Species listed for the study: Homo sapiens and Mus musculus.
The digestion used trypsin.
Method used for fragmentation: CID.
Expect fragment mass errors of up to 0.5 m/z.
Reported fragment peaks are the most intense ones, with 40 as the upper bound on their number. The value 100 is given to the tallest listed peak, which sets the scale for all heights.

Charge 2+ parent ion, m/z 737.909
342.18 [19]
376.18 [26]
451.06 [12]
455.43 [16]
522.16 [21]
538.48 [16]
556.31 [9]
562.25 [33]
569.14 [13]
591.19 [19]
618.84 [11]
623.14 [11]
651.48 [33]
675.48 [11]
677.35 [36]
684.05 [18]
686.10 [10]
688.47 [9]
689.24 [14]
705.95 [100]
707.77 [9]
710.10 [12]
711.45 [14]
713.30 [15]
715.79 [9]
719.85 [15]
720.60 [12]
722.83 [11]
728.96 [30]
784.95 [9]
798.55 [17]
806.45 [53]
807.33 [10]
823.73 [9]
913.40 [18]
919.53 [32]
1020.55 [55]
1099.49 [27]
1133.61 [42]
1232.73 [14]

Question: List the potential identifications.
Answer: NQVLTLEDWK(+229.16) [very high, 99%]

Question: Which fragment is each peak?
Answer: {"b3": 342.18, "y1": 376.18, "b5": 556.31, "y2": 562.25, "y3": 677.35, "prec-H2O 2+": 728.96, "b7": 798.55, "y4": 806.45, "y4 13C": 807.33, "b8": 913.40, "y5": 919.53, "y6": 1020.55, "b9": 1099.49, "y7": 1133.61, "y8": 1232.73}

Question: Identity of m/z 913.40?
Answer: The ion observed at m/z 913.40 is b8. It represents the first 8 residues (NQVLTLED), charge 1+.

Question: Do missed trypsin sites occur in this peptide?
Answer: Missed cleavages: none.

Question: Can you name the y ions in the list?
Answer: y1, y2, y3, y4, y5, y6, y7 and y8.